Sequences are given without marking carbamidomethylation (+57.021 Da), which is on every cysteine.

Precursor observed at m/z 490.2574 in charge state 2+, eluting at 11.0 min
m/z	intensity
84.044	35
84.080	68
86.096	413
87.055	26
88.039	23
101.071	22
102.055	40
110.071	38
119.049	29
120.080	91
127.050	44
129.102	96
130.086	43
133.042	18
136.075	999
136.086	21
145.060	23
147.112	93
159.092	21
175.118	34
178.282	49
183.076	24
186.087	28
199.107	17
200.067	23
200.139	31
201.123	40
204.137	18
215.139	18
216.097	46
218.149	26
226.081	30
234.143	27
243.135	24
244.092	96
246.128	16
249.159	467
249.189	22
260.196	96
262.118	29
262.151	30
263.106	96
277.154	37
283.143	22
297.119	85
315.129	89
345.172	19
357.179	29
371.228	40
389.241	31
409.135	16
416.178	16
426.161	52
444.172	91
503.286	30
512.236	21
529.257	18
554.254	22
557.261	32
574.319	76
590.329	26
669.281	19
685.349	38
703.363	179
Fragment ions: [(147.112, "y1 +K"), (260.196, "y2 +L"), (389.241, "y3 +E"), (503.286, "y4 +N"), (574.319, "y5 +A"), (703.363, "y6 +E"), (277.154, "b2 +YI"), (129.102, "y1-H2O"), (130.086, "y1-NH3"), (371.228, "y3-H2O"), (685.349, "y6-H2O"), (249.159, "a2"), (186.087, "internal AN"), (215.139, "internal IE-CO"), (216.097, "internal NE-CO"), (226.081, "internal NE-H2O"), (243.135, "internal IE"), (244.092, "internal NE"), (297.119, "internal EAN-H2O"), (315.129, "internal EAN"), (357.179, "internal NEL"), (444.172, "internal EANE"), (84.044, "imm. E-H2O"), (84.080, "imm. K-NH3"), (86.096, "imm. L/I"), (87.055, "imm. N"), (102.055, "imm. E"), (136.075, "imm. Y")]
Leading candidate: YIEANELK - 0.99
Modified residues: none | Elemental formula: C44H70N10O15 | Precursor mass error: -2.0 ppm | Matched intensity: 76% | Backbone bonds with an ion: 6 of 7 | Protein match: Calretinin (CALB2, P22676) | Location: 126-133 | Organism: Homo sapiens | Precursor neutral mass: 978.500 Da | Cleavage: one end was not made by the enzyme | Order taken from the database: Y1-I2

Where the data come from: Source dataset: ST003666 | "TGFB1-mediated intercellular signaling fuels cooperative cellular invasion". The origin of the sample is Homo sapiens. The digest was prepared with trypsin. Mass spectrometer: Thermo Orbitrap Fusion Lumos Tribrid. Fragmentation method: HCD.